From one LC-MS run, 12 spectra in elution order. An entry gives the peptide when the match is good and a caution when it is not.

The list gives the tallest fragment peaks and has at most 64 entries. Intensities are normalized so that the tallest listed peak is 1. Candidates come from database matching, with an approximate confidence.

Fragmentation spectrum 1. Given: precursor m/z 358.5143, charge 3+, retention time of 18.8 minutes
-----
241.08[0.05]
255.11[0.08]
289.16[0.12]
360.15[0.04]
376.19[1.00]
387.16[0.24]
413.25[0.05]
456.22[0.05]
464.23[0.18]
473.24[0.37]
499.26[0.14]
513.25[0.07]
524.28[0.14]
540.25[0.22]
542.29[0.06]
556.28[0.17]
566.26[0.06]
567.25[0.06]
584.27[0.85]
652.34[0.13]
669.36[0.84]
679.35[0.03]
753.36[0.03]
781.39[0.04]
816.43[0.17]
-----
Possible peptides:
- QEFLT[-18.0106]PSNR	probable
Mass error: -8.4 ppm | Explained intensity: 62% | Precursor neutral mass: 1072.521 Da
Peak annotations:
mz,ion
289.16,y2
376.19,y3
387.16,b3-H2O
464.23,y8-H2O++
473.24,y4
556.28,y5
652.34,y6-NH3
669.36,y6
816.43,y7

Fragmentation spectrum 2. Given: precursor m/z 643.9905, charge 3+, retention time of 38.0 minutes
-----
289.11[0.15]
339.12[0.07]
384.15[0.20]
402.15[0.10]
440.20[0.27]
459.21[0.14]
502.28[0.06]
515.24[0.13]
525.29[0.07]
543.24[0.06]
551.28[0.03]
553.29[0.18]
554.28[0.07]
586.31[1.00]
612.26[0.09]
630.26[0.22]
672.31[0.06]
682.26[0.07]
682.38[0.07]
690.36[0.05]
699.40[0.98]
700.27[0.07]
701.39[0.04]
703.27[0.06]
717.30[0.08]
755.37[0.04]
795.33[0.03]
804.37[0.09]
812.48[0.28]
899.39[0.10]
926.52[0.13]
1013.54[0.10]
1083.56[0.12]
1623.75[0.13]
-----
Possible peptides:
- NGETLDSISSNLLET[-18.0106]NLK	unlikely
- NGETLDSISSNLLE[-18.0106]TNLK	unlikely
Positional isomers that this scan does not fully resolve.
Precursor neutral mass: 1928.950 Da
Peak annotations under the best match:
mz,ion
384.15,b4-H2O
402.15,b4
515.24,b5
586.31,y5
612.26,b6-H2O
630.26,b6
682.38,y6-NH3
699.40,y6
700.27,b7-NH3
717.30,b7
812.48,y7
899.39,b9-H2O
926.52,y8
1013.54,y9
1083.56,y10-NH3

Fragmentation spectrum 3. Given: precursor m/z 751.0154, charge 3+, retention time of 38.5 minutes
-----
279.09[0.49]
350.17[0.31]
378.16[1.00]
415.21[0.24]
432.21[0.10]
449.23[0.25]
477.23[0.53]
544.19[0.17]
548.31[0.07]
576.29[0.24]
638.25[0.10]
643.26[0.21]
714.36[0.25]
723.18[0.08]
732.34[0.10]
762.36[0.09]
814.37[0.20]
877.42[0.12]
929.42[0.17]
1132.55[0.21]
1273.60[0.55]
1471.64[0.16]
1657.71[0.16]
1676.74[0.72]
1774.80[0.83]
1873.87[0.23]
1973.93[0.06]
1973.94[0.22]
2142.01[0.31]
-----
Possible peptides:
- YDVVVN[+0.9840]ANQ[+0.9840]NPGTYWIHMK	unlikely
- YDVVVN[+0.9840]AN[+0.9840]QNPGTYWIHMK	unlikely
- YDVVVN[+0.9840]ANQN[+0.9840]PGTYWIHMK	unlikely
- YDVVVNAN[+0.9840]Q[+0.9840]NPGTYWIHMK	unlikely
Positional isomers that this scan does not fully resolve.
Precursor neutral mass: 2250.024 Da
Peak annotations under the best match:
mz,ion
279.09,b2
350.17,a3
378.16,b3
415.21,y3
449.23,a4
477.23,b4
576.29,b5
714.36,y5
762.36,b7
877.42,y6
1132.55,y9
1471.64,y12-H2O
1657.71,y14-H2O
1774.80,y15
1873.87,y16

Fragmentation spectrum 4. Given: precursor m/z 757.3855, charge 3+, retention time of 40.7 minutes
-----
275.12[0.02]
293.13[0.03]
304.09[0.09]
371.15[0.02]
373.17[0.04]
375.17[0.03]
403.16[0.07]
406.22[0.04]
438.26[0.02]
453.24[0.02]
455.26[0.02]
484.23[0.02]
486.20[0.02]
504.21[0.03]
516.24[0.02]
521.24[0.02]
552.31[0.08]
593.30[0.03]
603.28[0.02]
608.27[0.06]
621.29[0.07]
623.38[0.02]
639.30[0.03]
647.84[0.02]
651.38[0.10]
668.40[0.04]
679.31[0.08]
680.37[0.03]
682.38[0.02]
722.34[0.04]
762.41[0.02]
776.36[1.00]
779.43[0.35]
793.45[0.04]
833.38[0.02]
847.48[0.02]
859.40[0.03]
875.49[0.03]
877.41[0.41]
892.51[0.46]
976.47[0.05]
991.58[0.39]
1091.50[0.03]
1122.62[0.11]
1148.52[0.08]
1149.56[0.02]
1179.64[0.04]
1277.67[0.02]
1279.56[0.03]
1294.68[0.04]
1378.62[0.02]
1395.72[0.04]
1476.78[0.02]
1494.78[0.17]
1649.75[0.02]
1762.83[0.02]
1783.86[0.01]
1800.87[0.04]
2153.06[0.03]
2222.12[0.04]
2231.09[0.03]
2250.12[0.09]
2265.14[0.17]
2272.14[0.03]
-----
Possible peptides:
- VPLGANVQIVMGDVTPASDLHH	probable
- PVLGANVQIVMGDVTPASDLHH	unlikely
Two adjacent residues could be the other way round.
Mass error: -7.8 ppm | Explained intensity: 82% | Precursor neutral mass: 2269.135 Da | Cleavage: one end was not made by the enzyme
Peak annotations under the best match:
mz,ion
275.12,y2-H2O
293.13,y2
304.09,MGD internal
371.15,PASD internal
373.17,GDVT internal
403.16,VMGD internal
406.22,y3
438.26,b5
453.24,PLGAN internal
455.26,NVQI internal
484.23,PASDL internal
521.24,y4
552.31,b6
608.27,y5
621.29,PASDLH internal
623.38,a7
651.38,b7
679.31,y6
762.41,b8-NH3
776.36,y7
779.43,b8
859.40,y8-H2O
875.49,b9-NH3
877.41,y8
892.51,b9
976.47,y9
991.58,b10
1091.50,y10
1122.62,b11
1148.52,y11
1179.64,b12
1279.56,y12
1294.68,b13
1378.62,y13
1476.78,b15-H2O
1494.78,b15
2153.06,y21-H2O

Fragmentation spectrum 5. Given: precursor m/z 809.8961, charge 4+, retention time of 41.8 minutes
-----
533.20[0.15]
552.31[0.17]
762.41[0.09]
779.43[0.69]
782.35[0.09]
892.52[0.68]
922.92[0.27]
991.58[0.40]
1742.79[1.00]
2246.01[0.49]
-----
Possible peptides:
- VPLGANVQIVMGDVTPASDLHHPFHLHGYD	possible
Precursor neutral mass: 3235.555 Da
Peak annotations:
mz,ion
552.31,b6
762.41,b8-NH3
779.43,b8
782.35,y21+++
892.52,b9
991.58,b10
1742.79,y15
2246.01,y20

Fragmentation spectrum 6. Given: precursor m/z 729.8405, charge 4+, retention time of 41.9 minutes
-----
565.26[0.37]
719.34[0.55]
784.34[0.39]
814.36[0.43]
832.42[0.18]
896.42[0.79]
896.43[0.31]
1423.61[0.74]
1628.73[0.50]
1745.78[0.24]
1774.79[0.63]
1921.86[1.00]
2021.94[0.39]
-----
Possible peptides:
- ASDLHHPFHLHGYDFFVIAM[+15.9949]DQFR	possible
Precursor neutral mass: 2915.333 Da
Peak annotations:
mz,ion
565.26,y4
719.34,y6-CH4SO
814.36,b14++
832.42,y7-CH4SO
896.42,y7
1774.79,b15
1921.86,b16

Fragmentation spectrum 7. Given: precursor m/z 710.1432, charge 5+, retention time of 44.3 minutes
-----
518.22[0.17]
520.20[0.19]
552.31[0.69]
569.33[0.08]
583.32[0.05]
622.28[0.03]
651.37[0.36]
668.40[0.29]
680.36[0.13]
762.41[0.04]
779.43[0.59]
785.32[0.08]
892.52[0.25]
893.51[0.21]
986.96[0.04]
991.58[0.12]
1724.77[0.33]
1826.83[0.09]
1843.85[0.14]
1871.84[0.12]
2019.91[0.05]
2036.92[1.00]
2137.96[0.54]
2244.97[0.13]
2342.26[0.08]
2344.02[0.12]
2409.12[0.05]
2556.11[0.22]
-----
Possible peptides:
- VPLGANVQIVM[+15.9949]GDVTPASDLHHPFHLHGYDFF	probable
Mass error: -11.1 ppm | Explained intensity: 63% | Precursor neutral mass: 3545.680 Da | Cleavage: one end was not made by the enzyme
Peak annotations:
mz,ion
552.31,b6
651.37,b7
762.41,b8-NH3
779.43,b8
785.32,y6
892.52,b9
991.58,b10
2036.92,y17
2137.96,y18
2556.11,y22

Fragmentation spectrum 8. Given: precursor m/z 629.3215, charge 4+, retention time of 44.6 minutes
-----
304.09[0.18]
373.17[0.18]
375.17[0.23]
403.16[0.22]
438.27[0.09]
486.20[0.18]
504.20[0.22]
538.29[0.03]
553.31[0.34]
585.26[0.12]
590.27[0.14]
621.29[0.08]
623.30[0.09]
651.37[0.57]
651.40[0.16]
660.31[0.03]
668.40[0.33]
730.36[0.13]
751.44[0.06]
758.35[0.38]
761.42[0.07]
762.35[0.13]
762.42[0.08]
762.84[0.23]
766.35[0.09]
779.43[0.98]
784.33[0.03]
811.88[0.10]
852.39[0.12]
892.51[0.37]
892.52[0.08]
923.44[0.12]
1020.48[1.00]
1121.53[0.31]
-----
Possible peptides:
- VPLGANVQIVMGDVTPASDLHHPF	probable
Mass error: -6.7 ppm | Explained intensity: 58% | Precursor neutral mass: 2513.257 Da | Cleavage: one end was not made by the enzyme
Peak annotations:
mz,ion
304.09,MGD internal
403.16,VMGD internal
438.27,b5
621.29,PASDLH internal
651.37,b7
751.44,a8
761.42,b8-H2O
762.35,y14++
762.84,y14++ isotope
779.43,b8
811.88,y15++
852.39,y7
892.52,b9
923.44,y8
1020.48,y9
1121.53,y10

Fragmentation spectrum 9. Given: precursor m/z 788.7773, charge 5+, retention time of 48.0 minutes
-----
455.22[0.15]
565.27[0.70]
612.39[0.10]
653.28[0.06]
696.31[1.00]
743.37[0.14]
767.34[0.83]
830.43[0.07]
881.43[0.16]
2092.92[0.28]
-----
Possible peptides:
- VQIVMGDVTPASDLHHPFHLHGYDFFVIAMDQFR	possible
Precursor neutral mass: 3938.850 Da
Peak annotations:
mz,ion
565.27,y4
696.31,y5
743.37,b7
767.34,y6

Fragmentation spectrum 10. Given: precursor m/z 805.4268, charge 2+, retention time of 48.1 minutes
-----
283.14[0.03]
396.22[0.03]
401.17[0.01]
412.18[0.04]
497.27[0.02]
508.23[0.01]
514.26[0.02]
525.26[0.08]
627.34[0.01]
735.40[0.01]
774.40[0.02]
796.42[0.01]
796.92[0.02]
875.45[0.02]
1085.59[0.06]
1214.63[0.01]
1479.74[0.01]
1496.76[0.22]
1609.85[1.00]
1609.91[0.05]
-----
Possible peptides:
- LPGQEPITFLLED[-18.0106]R	possible
- LPGQEPITFLLE[-18.0106]DR	unlikely
Positional isomers that this scan does not fully resolve.
Precursor neutral mass: 1608.839 Da
Peak annotations under the best match:
mz,ion
283.14,PGQ internal
396.22,b4
401.17,y3
412.18,PGQE internal
497.27,a5
508.23,b5-NH3
514.26,y4
525.26,b5
627.34,y5
735.40,b7
774.40,y6
796.42,parent-H2O++
796.92,parent-NH3++
875.45,y7
1085.59,y9
1214.63,y10
1479.74,y13-NH3
1496.76,y13
1609.85,parent

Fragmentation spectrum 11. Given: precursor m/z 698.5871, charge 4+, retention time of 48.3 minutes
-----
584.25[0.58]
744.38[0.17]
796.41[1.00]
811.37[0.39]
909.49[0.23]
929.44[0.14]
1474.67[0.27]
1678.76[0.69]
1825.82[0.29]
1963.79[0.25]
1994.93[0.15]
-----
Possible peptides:
- KPDENIVLGFGFYN[-17.0265]YLHGPNPFNR	unlikely
Precursor neutral mass: 2790.319 Da
Peak annotations:
mz,ion
584.25,b5
744.38,y6
796.41,b7
811.37,y13++
909.49,b8
1474.67,y12
1678.76,y14
1825.82,y15

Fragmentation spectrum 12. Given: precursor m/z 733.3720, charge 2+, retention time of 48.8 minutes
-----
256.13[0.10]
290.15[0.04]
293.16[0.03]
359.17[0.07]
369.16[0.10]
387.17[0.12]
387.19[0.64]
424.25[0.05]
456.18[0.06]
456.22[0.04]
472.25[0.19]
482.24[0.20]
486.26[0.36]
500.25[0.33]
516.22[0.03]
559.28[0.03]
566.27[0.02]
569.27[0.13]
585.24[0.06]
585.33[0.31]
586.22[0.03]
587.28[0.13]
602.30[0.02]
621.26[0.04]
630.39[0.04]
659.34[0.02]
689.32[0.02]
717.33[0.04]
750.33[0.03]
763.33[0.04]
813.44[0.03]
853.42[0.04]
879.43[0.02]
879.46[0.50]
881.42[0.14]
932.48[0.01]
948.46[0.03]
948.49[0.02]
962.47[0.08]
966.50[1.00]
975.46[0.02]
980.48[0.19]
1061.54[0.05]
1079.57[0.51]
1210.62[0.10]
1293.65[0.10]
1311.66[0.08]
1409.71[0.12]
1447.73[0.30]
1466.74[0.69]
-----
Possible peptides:
- GIYD[-18.0106]RFFVVPDR	unlikely
Precursor neutral mass: 1464.729 Da
Peak annotations:
mz,ion
290.15,y2
359.17,b6-NH3++
387.19,y3
482.24,b8-NH3++
486.26,y4
569.27,b5-H2O
585.33,y5
587.28,b5
717.33,b6-NH3
879.46,y7
881.42,b7
962.47,b8-H2O
980.48,b8
1061.54,b9-H2O
1079.57,b9

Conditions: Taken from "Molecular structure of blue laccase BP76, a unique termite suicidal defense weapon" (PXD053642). The sample was taken from Neocapritermes taracua. The study determines the structure of the native blue laccase BP76 that termite workers store externally for suicidal colony defence. A single LC-MS/MS run of digested purified protein was used to characterise the modification product of a K189–C292 crosslink and to confirm suspected sequence mutations. Purified BP76 reduced with TCEP, alkylated with chloroacetamide, digested with LysC then trypsin; nanoLC on C18 (5–35% ACN, 35 min) coupled to timsTOF SCP, positive-mode DDA PASEF. Experimental condition: material: purified blue laccase BP76 protein; extract: LysC and trypsin digest. Enzyme used for proteolysis: trypsin. Instrument for these spectra: timsTOF SCP.